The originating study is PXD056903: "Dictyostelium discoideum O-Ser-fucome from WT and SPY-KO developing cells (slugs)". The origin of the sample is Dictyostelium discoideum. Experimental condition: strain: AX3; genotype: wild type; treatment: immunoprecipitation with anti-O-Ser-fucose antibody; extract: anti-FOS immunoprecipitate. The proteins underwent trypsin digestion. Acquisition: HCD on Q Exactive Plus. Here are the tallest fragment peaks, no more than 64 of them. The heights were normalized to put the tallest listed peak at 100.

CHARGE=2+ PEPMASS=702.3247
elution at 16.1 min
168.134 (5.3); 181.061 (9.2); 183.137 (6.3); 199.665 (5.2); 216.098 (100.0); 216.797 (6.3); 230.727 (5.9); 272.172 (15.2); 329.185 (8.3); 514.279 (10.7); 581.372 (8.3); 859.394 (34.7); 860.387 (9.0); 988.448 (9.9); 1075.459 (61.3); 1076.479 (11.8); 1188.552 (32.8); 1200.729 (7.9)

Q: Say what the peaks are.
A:
mz,ion
272.172,y2 +PR
514.279,y4 +NQ
859.394,y7 +SEE
988.448,y8 +E
1075.459,y9 +S
1188.552,y10 +I
216.098,b2 +SQ
329.185,b3 +I

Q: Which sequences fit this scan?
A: SQISESEENQPR
Est. probability: 99%

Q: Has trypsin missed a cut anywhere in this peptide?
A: The peptide contains none.

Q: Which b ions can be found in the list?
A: b2 and b3.